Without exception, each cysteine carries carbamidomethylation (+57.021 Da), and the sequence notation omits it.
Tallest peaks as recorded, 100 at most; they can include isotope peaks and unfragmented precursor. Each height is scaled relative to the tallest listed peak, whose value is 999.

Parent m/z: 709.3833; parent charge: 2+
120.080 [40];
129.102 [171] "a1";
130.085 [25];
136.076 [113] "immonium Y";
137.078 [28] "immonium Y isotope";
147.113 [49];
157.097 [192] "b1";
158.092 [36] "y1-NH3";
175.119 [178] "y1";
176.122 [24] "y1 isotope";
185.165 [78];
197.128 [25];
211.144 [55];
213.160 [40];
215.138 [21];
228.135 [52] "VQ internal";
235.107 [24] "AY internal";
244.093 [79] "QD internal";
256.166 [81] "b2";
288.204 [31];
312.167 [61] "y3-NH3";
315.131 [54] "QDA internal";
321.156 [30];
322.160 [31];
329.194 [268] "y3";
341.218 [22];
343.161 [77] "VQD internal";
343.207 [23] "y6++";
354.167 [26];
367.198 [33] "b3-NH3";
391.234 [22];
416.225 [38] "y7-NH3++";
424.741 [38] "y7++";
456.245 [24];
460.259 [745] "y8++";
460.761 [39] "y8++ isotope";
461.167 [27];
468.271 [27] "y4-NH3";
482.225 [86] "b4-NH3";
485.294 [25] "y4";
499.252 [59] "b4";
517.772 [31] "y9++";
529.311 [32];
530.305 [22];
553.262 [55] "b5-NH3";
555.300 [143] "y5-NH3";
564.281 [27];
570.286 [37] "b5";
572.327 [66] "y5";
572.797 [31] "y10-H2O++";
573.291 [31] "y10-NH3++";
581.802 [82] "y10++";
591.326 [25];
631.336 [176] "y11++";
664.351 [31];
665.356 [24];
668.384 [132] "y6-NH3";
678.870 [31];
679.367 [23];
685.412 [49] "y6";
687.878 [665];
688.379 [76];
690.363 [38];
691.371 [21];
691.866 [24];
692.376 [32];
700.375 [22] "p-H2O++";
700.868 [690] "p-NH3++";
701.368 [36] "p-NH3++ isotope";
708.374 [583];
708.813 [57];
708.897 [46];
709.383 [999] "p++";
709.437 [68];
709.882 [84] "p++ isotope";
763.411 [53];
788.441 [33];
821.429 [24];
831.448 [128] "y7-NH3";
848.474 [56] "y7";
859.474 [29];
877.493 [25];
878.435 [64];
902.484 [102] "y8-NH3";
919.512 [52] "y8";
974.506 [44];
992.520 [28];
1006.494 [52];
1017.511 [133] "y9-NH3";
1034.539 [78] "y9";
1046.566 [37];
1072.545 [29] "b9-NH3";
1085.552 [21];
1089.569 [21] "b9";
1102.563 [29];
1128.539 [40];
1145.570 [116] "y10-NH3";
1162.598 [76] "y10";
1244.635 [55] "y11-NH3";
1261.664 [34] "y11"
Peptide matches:
1. (carb)-LVQDAYLSRPGR: 99%
Mods: carbamylation on the N-terminus | Theoretical neutral mass: 1416.7474 Da | Mass error: +3.3 ppm | Protein's organism: Homo sapiens | Neutral mass: 1416.752 Da | Order not shown by the fragments: P10-G11

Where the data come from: The sample comes from Homo sapiens. The sample was digested using trypsin. The technique used to fragment the peptides was HCD.